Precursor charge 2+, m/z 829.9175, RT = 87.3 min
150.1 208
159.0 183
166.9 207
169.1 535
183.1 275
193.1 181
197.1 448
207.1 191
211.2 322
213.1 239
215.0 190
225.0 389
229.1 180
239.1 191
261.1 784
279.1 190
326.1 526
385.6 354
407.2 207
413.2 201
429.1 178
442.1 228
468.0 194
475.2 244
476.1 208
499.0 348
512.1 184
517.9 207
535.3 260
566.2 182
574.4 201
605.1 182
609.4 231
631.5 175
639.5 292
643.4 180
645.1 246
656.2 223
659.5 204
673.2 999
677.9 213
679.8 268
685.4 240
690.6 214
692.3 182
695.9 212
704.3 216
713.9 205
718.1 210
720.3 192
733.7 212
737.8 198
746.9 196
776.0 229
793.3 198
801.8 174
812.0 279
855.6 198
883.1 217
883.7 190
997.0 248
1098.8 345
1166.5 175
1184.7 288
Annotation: 150.1 (y1 +M), 279.1 (y2 +E), 475.2 (y4 +PV), 225.0 (b2 +SH), 429.1 (b4 +FG), 673.2 (b6 +PF), 385.6 (b7^2 +P), 499.0 (b9^2 +LL), 1184.7 (b11 +TS), 261.1 (y2-H2O), 207.1 (b2-H2O), 1166.5 (b11-H2O), 197.1 (a2), 645.1 (a6 or y6-H2O)
Candidate sequences:
* SHFGPFPLLTSPVEM 0.99
Modified residues: none
Elemental formula: C78H115N17O21S
Intensity explained: 31%
Cleavages seen: 8 of 14
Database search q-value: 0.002
Measured neutral mass: 1657.820 Da
Residues the ladder does not order: S1-H2, F3-G4, P5-F6, T10-S11, P12-V13

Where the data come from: The sample was taken from Arabidopsis thaliana. Sample conditions: material: inflorescence. Protease used: trypsin. Instrument: Orbitrap Fusion (fragmentation by HCD). Fragment tolerance: 0.5 m/z.